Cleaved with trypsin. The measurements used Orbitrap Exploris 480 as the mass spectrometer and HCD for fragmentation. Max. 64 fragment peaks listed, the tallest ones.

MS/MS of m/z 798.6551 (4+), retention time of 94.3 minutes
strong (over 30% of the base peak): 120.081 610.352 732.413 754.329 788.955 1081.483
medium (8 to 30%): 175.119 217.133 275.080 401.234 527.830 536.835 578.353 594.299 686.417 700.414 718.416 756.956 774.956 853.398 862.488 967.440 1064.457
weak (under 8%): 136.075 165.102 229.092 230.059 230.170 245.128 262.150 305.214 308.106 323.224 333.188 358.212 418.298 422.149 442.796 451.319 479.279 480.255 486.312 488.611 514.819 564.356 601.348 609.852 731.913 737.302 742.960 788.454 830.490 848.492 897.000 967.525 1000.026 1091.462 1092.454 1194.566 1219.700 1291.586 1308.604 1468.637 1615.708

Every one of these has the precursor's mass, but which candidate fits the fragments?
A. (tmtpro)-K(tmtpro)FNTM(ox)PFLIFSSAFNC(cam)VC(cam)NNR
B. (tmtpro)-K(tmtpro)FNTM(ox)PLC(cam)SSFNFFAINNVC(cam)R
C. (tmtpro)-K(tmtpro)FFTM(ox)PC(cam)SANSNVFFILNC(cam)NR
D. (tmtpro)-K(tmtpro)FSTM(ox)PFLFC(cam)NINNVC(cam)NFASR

D, peptide (tmtpro)-K(tmtpro)FSTM(ox)PFLFC(cam)NINNVC(cam)NFASR. The counts of b and y ions that match are 2 for A, 2 for B, 2 for C and 21 for D.

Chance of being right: 0.99
Fragment matches: y1 (175.119) | y2 (262.150) | y3 (333.188) | y4 (480.255) | y5 (594.299) | y6 (754.329) | y7 (853.398) | y8 (967.440) | y9 (1081.483) | y10 (1194.566) | y11 (1308.604) | y12 (1468.637) | y13 (1615.708) | b2(2+) (442.796) | b3(2+) (486.312) | b4(2+) (536.835) | b5 (1219.700) | b5(2+) (610.352) | b7(2+) (732.413) | b8(2+) (788.955) | b9(2+) (862.488) | y6-17 (737.302) | y9-17 (1064.457) | y11-17 (1291.586) | b4-18(2+) (527.830) | b5-18(2+) (601.348) | int PF-28 (217.133) | int NN (229.092) | int PF (245.128) | int C(cam)N (275.080) | int FC(cam) (308.106) | int PFL (358.212) | int FC(cam)N (422.149) | imm(F) (120.081) | cleaved tag (305.214)